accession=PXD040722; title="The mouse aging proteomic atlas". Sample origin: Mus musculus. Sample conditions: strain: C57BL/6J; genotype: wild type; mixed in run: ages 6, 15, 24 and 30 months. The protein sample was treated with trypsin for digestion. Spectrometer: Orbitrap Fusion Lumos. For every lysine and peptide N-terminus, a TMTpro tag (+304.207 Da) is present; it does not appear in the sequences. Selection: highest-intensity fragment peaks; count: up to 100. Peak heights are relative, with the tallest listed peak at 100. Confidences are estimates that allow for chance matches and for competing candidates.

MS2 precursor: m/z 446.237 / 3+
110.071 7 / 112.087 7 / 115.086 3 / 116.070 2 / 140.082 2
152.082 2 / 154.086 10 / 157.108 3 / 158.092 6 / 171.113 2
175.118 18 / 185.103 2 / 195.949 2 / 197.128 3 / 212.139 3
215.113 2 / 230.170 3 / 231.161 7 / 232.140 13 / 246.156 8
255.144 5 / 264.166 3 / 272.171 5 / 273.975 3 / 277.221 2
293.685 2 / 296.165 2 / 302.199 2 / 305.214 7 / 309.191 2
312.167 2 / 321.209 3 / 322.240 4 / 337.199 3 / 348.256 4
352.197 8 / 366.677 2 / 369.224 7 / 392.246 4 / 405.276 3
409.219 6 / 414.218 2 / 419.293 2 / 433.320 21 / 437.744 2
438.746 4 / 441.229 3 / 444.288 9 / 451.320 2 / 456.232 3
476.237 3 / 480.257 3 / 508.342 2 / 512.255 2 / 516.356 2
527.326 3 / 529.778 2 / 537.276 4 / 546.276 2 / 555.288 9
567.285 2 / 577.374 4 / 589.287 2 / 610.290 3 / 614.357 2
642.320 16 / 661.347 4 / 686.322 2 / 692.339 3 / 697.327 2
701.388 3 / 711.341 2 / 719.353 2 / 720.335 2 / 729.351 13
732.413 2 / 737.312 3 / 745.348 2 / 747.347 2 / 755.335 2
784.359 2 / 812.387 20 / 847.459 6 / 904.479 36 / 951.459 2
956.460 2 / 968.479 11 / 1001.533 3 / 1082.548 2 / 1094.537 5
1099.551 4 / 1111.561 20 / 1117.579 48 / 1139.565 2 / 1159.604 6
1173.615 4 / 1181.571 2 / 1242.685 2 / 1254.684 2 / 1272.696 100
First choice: RM[Oxidation]SSEGPPR [99%]
Modified residues: oxidation on M2; Formula: C48[13C]7H94N16[15N]2O18S; Matched intensity: 37%; Backbone bonds with an ion: 8 of 8; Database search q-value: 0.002; Source protein: Ataxin-2 (Atxn2, O70305); Protein positions: 583-591; Observed mass: 1335.689 Da
Assignments: {"904.479": "b6-CH4SO", "433.320": "a1", "812.387": "y8-CH4SO", "175.118": "y1", "642.320": "y6", "729.351": "y7", "968.479": "b6", "555.288": "y5", "352.197": "y3-NH3", "231.161": "b1++", "112.087": "imm. R-NH3", "369.224": "y3", "305.214": "intact tag", "847.459": "b5-CH4SO", "158.092": "y1-NH3", "409.219": "y4-NH3", "272.171": "y2", "255.144": "y2-NH3", "537.276": "y5-H2O", "1001.533": "b7-CH4SO", "456.232": "b5++", "157.108": "y1-H2O", "951.459": "b6-NH3", "711.341": "y7-H2O", "296.165": "b2-NH3++"}